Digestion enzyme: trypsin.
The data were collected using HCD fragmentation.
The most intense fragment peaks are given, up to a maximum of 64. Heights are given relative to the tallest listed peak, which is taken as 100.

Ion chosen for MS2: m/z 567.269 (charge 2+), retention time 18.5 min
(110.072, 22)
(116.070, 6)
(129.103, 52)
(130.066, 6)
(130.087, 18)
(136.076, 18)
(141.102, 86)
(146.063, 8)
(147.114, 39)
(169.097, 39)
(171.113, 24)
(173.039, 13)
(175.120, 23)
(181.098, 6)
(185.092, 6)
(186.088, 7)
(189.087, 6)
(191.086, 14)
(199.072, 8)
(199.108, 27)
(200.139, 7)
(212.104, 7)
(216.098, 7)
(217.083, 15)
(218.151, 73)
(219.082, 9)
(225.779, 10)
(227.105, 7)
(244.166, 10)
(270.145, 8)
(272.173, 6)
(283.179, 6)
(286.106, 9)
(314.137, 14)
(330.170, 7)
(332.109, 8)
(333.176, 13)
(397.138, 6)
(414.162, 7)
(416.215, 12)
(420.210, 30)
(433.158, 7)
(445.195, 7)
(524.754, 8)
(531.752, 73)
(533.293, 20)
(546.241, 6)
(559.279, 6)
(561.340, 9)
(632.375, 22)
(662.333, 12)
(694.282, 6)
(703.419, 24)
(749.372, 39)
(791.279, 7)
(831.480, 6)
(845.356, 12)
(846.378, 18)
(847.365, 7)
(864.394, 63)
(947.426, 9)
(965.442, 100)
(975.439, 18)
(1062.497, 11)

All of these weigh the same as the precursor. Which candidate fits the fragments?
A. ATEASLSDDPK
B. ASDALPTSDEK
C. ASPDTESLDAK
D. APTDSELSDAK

Chosen: D (APTDSELSDAK). Matched ions (b and y): 4 for A, 3 for B, 7 for C and 13 for D.

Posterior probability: 99%
Peaks accounted for:
147.114,y1
218.151,y2
333.176,y3
420.210,y4
533.293,y5
662.333,y6
749.372,y7
864.394,y8
965.442,y9
1062.497,y10
531.752,y10++
169.097,b2
270.145,b3
129.103,y1-H2O
130.087,y1-NH3
200.139,y2-H2O
846.378,y8-H2O
847.365,y8-NH3
947.426,y9-H2O
141.102,a2
171.113,int. PT-CO
181.098,int. PT-H2O
189.087,int. TD-CO
199.072,int. TD-H2O
199.108,int. PT
217.083,int. TD
314.137,int. PTD
332.109,int. DSE
433.158,int. TDSE
445.195,int. DSEL